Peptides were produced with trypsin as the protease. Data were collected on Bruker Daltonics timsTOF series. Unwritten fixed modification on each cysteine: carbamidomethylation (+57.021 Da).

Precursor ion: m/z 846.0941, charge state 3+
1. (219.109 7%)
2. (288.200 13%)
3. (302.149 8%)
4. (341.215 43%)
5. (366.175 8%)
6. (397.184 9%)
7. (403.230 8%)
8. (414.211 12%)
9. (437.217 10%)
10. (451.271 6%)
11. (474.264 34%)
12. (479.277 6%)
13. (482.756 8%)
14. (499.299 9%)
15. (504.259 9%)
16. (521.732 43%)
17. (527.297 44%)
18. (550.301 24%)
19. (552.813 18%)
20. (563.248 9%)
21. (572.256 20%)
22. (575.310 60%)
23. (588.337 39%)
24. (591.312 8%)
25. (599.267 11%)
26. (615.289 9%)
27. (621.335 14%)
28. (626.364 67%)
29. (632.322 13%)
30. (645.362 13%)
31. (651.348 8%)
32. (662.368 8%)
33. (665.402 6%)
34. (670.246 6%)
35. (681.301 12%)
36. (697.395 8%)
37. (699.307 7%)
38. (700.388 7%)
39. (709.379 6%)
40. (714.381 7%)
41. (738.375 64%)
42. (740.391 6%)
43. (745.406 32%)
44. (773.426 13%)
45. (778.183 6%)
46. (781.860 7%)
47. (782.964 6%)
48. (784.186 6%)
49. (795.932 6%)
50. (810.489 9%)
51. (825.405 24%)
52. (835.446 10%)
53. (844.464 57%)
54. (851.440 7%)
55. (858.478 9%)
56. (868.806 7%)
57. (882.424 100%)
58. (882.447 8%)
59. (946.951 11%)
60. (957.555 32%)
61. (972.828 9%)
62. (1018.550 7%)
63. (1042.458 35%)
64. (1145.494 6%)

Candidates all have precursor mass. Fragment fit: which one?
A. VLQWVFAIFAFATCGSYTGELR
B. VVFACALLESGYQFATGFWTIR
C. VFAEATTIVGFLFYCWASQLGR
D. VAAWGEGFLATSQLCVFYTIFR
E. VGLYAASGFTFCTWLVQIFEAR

A; VLQWVFAIFAFATCGSYTGELR.

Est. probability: 99%
Fragment assignments: y2 = 288.200; b3 = 341.215; internal AIFA = 403.230; internal QWV = 414.211; internal FAFA = 437.217; y4 = 474.264; a4 = 499.299; internal WVFA = 504.259; y9++ = 521.732; b4 = 527.297; y10-H2O++ = 563.248; y10++ = 572.256; y5 = 575.310; y11-NH3++ = 599.267; b5 = 626.364; y12++ = 681.301; y6 = 738.375; b6 = 773.426; y7 = 825.405; b7 = 844.464; y8 = 882.424; y17-H2O++ = 946.951; b8 = 957.555; y9 = 1042.458